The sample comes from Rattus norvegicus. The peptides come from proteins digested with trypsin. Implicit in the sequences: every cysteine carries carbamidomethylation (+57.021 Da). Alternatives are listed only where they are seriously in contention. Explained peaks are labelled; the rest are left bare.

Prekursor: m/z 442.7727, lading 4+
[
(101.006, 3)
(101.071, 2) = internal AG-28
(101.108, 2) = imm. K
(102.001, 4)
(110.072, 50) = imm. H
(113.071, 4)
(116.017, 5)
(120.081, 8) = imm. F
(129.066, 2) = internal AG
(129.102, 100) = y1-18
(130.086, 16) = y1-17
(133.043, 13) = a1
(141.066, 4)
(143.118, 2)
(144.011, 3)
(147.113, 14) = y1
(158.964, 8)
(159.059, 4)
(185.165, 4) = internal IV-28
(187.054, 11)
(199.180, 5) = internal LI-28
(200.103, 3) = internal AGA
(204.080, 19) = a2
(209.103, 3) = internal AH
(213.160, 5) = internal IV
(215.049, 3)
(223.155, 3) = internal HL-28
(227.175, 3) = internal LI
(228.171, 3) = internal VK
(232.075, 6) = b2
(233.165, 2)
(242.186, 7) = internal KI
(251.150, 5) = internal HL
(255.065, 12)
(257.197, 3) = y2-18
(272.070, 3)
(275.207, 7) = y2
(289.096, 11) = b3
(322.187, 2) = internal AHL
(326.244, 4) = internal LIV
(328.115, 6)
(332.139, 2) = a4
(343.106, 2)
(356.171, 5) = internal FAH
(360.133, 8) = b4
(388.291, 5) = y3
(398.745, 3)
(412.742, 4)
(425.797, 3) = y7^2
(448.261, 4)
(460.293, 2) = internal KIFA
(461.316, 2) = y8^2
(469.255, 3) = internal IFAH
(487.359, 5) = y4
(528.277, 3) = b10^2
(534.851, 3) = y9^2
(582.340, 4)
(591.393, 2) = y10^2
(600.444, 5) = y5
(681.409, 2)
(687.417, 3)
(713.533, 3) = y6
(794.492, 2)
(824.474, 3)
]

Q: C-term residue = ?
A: Residue: lysine (K).

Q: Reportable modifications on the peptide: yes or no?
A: None to report.

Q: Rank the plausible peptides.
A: CAGAVKIFAHLIVLKK
Conf.: 0.99